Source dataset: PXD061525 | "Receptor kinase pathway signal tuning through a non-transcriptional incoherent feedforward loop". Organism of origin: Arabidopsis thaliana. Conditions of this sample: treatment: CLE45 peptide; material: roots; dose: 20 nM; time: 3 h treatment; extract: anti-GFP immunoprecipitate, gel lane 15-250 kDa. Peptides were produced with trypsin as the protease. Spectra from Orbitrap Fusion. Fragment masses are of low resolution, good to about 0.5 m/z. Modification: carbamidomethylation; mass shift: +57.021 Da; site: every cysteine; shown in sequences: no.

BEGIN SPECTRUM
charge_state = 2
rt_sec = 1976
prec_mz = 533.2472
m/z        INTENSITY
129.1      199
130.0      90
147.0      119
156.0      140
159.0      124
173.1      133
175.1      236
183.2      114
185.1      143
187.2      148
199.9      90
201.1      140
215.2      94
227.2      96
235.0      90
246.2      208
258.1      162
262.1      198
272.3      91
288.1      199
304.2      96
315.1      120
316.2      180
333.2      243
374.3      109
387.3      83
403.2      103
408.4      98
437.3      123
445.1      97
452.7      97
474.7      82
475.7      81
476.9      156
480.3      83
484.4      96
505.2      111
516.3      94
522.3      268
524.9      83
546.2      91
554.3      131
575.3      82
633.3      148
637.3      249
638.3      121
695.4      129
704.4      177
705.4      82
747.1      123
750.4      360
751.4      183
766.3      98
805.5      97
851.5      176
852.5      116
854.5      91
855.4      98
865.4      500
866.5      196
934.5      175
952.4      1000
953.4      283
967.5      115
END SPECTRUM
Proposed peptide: ISDLDMESR
P(correct): 99%
Also possible: none in contention
Formula: C42H72N12O18S
Theoretical neutral mass: 1064.4808 Da
Share of listed intensity explained: 46%
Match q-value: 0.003
Stretches of unproven order: M6-E7
Identified fragments: {"a2": 173.1, "y1": 175.1, "b2-H2O": 183.2, "b2": 201.1, "y2": 262.1, "a3": 288.1, "b3": 316.2, "y8^2+": 476.9, "y4-NH3": 505.2, "y4": 522.3, "y5": 637.3, "y5 isotope": 638.3, "y6": 750.4, "y6 isotope": 751.4, "y7": 865.4, "y7 isotope": 866.5, "y8": 952.4, "y8 isotope": 953.4}